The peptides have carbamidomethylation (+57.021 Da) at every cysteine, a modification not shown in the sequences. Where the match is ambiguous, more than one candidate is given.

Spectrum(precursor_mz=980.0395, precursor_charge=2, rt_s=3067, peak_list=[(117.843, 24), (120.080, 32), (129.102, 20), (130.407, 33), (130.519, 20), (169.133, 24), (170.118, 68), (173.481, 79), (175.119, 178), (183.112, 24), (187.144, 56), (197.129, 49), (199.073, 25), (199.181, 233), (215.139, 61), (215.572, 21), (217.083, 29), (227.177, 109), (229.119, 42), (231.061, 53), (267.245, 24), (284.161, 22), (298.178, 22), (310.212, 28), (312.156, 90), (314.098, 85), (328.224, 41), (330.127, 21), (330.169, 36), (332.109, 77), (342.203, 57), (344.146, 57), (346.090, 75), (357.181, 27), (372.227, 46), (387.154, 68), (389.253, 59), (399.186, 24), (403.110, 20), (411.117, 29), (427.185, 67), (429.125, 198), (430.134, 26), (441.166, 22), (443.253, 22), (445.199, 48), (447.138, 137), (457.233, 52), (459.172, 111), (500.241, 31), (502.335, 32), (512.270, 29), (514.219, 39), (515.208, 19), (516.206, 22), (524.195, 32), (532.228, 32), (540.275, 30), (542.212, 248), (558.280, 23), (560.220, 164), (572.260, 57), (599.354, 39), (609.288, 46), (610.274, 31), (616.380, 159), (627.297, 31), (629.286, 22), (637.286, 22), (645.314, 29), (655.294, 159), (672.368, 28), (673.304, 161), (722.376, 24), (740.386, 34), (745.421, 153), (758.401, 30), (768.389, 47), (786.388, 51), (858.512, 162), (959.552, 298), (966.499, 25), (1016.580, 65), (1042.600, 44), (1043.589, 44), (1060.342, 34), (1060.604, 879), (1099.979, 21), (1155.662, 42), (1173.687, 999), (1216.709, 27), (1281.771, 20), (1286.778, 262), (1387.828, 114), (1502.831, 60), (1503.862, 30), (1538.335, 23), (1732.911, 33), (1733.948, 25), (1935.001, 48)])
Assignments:
y1: 175.119
int TI-CO: 187.144
int TI-H2O: 197.129
int DT-H2O: 199.073
a2: 199.181
int TI: 215.139
int DT: 217.083
b2: 227.177
int LD: 229.119
int DD: 231.061
int DTI-H2O: 312.156
int DDT-H2O: 314.098
int LK[hydroxyisobutyryl]: 328.224
int DTI: 330.169
int DDT: 332.109
b3: 342.203
int LDD: 344.146
int DDD: 346.090
y2-NH3: 372.227
y2: 389.253
int DTII: 443.253
int DDDT: 447.138
b4: 457.233
int LDDD: 459.172
y3: 502.335
b5: 572.260
y4-NH3: 599.354
y4: 616.380
a6: 645.314
b6-H2O: 655.294
b6: 673.304
y5: 745.421
b7-H2O: 768.389
b7: 786.388
y6: 858.512
y7: 959.552
y8-H2O: 1042.600
y8-NH3: 1043.589
y8: 1060.604
y9-H2O: 1155.662
y9: 1173.687
y10: 1286.778
y11: 1387.828
y12: 1502.831
y14: 1732.911
First choice: ILDDDTIITTLENLK[hydroxyisobutyryl]R 90%
Cleavages seen: 14 of 15
Protein match: Cytoplasmic dynein 1 heavy chain 1 (Dync1h1, Q9JHU4)
Residues: 3758-3773
Residues the ladder does not order: none

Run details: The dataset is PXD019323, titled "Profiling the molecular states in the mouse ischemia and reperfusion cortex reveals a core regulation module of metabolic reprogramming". Origin (species): Mus musculus. Peptides were generated by digestion with trypsin. Acquisition: HCD on Q Exactive Plus.